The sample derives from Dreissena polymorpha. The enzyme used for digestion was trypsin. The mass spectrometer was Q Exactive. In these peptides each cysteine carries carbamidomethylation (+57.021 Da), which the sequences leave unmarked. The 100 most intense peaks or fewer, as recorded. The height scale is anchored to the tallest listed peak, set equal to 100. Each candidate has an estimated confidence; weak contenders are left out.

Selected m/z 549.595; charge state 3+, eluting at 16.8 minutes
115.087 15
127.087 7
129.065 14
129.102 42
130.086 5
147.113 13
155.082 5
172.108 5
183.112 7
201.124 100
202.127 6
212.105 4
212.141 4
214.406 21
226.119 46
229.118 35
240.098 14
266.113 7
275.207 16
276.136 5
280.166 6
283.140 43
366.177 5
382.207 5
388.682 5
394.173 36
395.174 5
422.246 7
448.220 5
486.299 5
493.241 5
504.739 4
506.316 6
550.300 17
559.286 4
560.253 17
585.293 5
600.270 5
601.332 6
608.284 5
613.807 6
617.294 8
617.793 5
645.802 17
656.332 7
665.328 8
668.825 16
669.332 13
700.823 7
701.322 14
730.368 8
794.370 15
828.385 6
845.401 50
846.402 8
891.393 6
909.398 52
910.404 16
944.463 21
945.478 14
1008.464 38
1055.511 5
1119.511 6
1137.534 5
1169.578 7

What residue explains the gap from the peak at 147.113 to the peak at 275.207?
Here the gap is 128.094, a match for lysine (K) with its residue mass of 128.095.

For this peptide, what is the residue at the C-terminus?
Lysine [K].

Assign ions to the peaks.
147.113 is y1, 275.207 is y2, 422.246 is y3, 665.328 is y5, 794.370 is y6, 909.398 is y7, 1008.464 is y8, 504.739 is y8++, 617.294 is y10++, 645.802 is y11++, 229.118 is b2, 129.102 is y1-H2O, 130.086 is y1-NH3, 601.332 is y5-CH4SO, 730.368 is y6-CH4SO, 388.682 is y6-H2O++, 845.401 is y7-CH4SO, 891.393 is y7-H2O, 944.463 is y8-CH4SO, 560.253 is y9-NH3++, 1169.578 is y10-CH4SO, 585.293 is y10-CH4SO++, 608.284 is y10-H2O++, 613.807 is y11-CH4SO++, 700.823 is y12-H2O++, 701.322 is y12-NH3++, 493.241 is b5-H2O, 201.124 is a2, 127.087 is int(GP-CO), 155.082 is int(GP), 226.119 is int(PQ), 276.136 is int(M(ox)K), 283.140 is int(QGP), 382.207 is int(GPQV), 202.127 is a2 iso1, 617.793 is y10++ iso1, 846.402 is y7-CH4SO iso1, 910.404 is y7 iso1

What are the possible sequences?
VEQGPQVDEDQM(ox)KK (confident)

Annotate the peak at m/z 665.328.
m/z 665.328 is due to y5, that is, the last 5 residues (DQMKK), charge 1+.